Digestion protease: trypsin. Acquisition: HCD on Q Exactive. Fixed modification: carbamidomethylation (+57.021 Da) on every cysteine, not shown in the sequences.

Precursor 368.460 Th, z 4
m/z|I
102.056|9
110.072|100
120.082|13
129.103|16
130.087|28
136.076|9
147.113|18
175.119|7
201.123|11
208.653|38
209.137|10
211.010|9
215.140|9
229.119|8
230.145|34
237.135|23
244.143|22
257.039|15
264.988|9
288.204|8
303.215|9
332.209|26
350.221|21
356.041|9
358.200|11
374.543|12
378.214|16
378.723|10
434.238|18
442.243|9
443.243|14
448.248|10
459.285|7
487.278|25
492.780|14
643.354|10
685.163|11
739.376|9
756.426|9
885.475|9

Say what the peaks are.
ion	m/z
y1 +K	147.113
y5	643.354
y6 +L	756.426
y6²⁺	378.723
y7 +Q(+0.98)	885.475
y7²⁺	443.243
y8²⁺ +V	492.780
y9³⁺ +H	374.543
b2 +HV	237.135
b3 +L	350.221
b4 +H	487.278
b4²⁺	244.143
b6²⁺ +VQ(+0.98)	358.200
b11³⁺	442.243
y1-H2O	129.103
y1-NH3	130.087
y7-H2O²⁺	434.238
b3-H2O	332.209
a2	209.137
a4	459.285
int. VQ(+0.98)-CO	201.123
int. VQ(+0.98)	229.119
E immonium	102.056
H immonium	110.072

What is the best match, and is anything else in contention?
1. HVLHVQ(+0.98)LNRPEK: high, 99%

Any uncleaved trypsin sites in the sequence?
Missed cleavages: none.

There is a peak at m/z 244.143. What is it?
Identity of m/z 244.143: b4²⁺ - the first 4 residues (HVLH), charge 2+.